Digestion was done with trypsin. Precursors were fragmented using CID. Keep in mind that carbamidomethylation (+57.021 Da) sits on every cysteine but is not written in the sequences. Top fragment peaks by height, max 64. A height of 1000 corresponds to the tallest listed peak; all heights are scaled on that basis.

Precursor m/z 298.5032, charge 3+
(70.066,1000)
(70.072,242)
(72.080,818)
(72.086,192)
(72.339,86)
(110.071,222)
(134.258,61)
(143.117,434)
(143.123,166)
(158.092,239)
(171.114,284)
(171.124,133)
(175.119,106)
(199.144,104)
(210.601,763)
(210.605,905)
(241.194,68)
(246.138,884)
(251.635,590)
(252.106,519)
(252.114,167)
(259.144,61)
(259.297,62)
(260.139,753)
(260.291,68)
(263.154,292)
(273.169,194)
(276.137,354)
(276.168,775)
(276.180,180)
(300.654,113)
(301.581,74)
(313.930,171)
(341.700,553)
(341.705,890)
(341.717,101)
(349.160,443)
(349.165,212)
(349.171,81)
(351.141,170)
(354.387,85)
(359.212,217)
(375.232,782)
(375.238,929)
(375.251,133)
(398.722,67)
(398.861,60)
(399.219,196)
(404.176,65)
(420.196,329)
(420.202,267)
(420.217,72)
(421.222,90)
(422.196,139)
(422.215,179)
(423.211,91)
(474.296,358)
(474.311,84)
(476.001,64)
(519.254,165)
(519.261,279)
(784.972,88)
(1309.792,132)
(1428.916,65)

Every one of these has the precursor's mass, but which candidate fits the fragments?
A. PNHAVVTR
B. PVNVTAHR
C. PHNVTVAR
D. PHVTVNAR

Option: A; peptide: PNHAVVTR. Counting the matched b and y ions gives 12 for A, 2 for B, 4 for C and 2 for D.

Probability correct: 0.99
Labelled peaks: 175.119 (y1); 276.168 (y2); 375.238 (y3); 474.311 (y4); 273.169 (y5 2+); 341.705 (y6 2+); 398.722 (y7 2+); 349.160 (b3); 420.202 (b4); 210.605 (b4 2+); 519.261 (b5); 260.139 (b5 2+); 158.092 (y1-NH3); 259.144 (y2-NH3); 143.117 (internal AV-CO); 171.114 (internal AV); 199.144 (internal VV); 422.215 (internal NHAV); 70.066 (immonium P); 72.080 (immonium V); 110.071 (immonium H)